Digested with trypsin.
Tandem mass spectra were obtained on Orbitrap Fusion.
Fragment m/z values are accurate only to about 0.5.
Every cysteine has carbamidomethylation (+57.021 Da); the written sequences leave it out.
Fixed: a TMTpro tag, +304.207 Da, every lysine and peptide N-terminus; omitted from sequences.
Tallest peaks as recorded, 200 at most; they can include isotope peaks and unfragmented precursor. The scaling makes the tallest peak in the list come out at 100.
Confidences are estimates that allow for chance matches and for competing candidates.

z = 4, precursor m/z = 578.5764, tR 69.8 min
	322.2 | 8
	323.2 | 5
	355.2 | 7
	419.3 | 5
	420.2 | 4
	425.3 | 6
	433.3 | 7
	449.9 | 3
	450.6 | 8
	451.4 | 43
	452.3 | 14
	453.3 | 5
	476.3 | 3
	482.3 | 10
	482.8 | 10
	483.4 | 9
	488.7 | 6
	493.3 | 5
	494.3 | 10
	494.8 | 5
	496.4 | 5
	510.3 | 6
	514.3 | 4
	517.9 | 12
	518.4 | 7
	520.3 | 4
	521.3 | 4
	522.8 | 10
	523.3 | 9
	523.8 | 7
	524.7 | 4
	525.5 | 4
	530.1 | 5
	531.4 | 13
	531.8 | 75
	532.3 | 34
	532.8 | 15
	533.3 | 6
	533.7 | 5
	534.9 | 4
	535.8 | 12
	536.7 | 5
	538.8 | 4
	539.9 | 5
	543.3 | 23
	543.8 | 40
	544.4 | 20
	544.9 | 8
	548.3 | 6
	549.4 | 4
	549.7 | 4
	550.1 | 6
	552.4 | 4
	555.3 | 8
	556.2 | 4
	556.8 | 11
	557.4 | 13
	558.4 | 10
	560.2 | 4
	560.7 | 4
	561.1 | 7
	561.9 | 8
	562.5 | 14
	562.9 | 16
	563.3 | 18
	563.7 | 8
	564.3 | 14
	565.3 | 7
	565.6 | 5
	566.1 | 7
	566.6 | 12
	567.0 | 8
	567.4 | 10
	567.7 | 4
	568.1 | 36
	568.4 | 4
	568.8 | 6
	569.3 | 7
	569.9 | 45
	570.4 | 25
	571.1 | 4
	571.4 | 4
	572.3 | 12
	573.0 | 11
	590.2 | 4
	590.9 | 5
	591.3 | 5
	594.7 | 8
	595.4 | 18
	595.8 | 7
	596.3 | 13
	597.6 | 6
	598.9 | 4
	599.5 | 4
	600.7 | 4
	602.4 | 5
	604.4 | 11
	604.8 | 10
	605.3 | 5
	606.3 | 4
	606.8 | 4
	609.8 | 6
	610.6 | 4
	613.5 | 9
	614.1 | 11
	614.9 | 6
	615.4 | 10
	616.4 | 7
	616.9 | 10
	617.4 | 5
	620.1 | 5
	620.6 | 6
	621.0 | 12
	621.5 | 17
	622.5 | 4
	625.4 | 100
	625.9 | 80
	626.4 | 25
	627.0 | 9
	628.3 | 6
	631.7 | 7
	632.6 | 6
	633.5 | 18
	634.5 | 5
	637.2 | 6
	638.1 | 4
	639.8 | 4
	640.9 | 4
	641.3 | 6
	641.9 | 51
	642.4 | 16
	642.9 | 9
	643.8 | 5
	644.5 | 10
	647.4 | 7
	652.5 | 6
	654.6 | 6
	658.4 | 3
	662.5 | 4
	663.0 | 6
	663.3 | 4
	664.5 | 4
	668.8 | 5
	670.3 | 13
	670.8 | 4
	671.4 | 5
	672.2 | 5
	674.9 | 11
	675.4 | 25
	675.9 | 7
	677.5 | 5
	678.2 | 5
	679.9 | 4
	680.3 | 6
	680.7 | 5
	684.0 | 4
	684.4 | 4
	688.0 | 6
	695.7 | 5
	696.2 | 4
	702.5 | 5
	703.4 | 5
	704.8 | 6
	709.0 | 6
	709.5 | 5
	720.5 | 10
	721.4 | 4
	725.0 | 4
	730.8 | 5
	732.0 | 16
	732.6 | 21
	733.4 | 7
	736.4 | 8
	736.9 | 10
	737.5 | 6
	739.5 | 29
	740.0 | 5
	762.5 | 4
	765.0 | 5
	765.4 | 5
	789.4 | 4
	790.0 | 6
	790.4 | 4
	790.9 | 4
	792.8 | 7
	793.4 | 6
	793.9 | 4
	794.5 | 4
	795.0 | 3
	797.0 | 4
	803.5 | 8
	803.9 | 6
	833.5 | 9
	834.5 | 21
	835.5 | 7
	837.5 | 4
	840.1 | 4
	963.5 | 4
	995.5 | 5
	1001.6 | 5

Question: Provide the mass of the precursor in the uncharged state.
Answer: It is 2310.276 Da, since (m/z − 1.00728) × 4 gives that value.

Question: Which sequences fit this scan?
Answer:
1. VGTASENVYVNTAHLK: 0.99

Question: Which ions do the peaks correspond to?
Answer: 451.4: y1 | 452.3: y1 isotope | 531.8: b8²⁺ | 543.8: y7²⁺ | 562.5: b3 | 613.5: b9²⁺ | 615.4: b4-H2O | 625.4: y8²⁺ | 633.5: b4 | 634.5: b4 isotope | 674.9: y9²⁺ | 720.5: b5 | 721.4: b5 isotope | 732.0: y10²⁺ | 963.5: b7

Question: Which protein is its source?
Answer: Dipeptidyl peptidase 1 (CTSC, F7H3F1), residues 142 to 157 (other genes whose proteins hold it: 1).

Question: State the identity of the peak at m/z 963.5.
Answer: m/z 963.5 is due to b7, that is, the first 7 residues (VGTASEN), charge 1+.

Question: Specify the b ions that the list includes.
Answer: b3, b4, b5, b7, b8 and b9.

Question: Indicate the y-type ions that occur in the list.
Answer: y1, y7, y8, y9 and y10.